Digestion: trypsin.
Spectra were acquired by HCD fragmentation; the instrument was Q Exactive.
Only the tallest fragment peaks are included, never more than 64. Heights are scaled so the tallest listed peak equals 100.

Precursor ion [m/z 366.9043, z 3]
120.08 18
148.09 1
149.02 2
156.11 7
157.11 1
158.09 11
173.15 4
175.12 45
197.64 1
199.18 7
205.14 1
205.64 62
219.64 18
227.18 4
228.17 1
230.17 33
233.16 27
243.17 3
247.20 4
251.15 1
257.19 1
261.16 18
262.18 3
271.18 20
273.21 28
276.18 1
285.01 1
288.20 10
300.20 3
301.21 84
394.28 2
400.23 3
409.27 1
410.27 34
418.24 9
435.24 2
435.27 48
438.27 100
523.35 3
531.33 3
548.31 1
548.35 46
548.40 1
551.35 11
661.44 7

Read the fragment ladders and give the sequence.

A precursor at m/z 366.9043 with charge 3+ means a neutral mass of 1097.691 Da.

With water plus a proton (19.018) as the starting point, the y ladder from the C-terminus reads:
y1 175.12: +156.10 = R
y2 288.20: +113.08 = L/I
y3 435.27: +147.07 = F
y4 548.35: +113.08 = L/I
y5 661.44: +113.09 = L/I
From the last y ion to the whole peptide (MH+): 437.26 = a gap, perhaps A + H, after taking off the terminal +229.16

b series, reading in from the N-terminus, initial value a proton (1.007):
b1 301.21: +300.20 = A with the terminal +229.16
b2 438.27: +137.06 = H
b3 551.35: +113.08 = L/I

We match the spectrum to (+229.16)-AHLLFLR, calculated mass 1097.691 Da. Telling L from I takes more than these masses.

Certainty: 0.99
Interpreted peaks: 175.12 y1, 288.20 y2, 435.27 y3, 548.35 y4, 661.44 y5, 301.21 b1, 438.27 b2, 219.64 b2^2, 551.35 b3, 276.18 b3^2, 157.11 y1-H2O, 158.09 y1-NH3, 271.18 y2-NH3, 418.24 y3-NH3, 531.33 y4-NH3, 273.21 a1, 410.27 a2, 523.35 a3, 199.18 int LL-CO, 227.18 int LL, 233.16 int LF-CO, 251.15 int HL, 261.16 int LF, 120.08 imm F, 230.17 tag ion